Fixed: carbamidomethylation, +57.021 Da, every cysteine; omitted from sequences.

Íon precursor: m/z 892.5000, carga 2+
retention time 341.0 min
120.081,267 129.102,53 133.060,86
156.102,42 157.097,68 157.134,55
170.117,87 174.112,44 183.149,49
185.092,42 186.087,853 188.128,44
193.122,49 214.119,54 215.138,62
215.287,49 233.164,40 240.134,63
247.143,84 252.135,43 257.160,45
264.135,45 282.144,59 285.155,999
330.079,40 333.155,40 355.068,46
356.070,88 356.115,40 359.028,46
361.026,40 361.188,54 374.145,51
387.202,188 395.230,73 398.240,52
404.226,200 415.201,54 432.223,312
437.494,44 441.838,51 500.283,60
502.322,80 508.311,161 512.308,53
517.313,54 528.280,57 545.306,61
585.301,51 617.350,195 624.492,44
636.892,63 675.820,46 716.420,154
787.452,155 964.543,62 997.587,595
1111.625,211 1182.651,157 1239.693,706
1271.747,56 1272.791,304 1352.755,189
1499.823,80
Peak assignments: 285.155: b3, 186.087: b2, 1239.693: y12, 997.587: y9, 432.223: b4, 120.081: imm F, 1111.625: y10, 404.226: a4, 617.350: y5, 787.452: y7, 716.420: y6, 247.143: int. VF, 1499.823: y14, 502.322: y4, 545.306: b5, 528.280: b5-NH3, 415.201: b4-NH3, 361.188: int. NVF, 214.119: int. NV, 517.313: a5, 129.102: y1-H2O, 585.301: b6-NH3, 257.160: a3
Match: ANVFIGANPLAVDLLEK
ID confidence: very strong
Calculated mass: 1782.9880 Da
Precursor mass error: -1.4 ppm
Bonds covered: 10 of 16
From protein: Mitogen-activated protein kinase 14 (MAPK14, Q16539)
Location: 271-287
Organism: Homo sapiens
Order not fixed by the main ion series: A1-N2, G6-A7, P9-L10, L14-K17

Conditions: The sample was taken from Homo sapiens. Conditions of this sample: extract: multidrug inhibitor bead kinase enrichment; method: 2 m monolithic silica-C18 column, Q Exactive. Fragmented by HCD.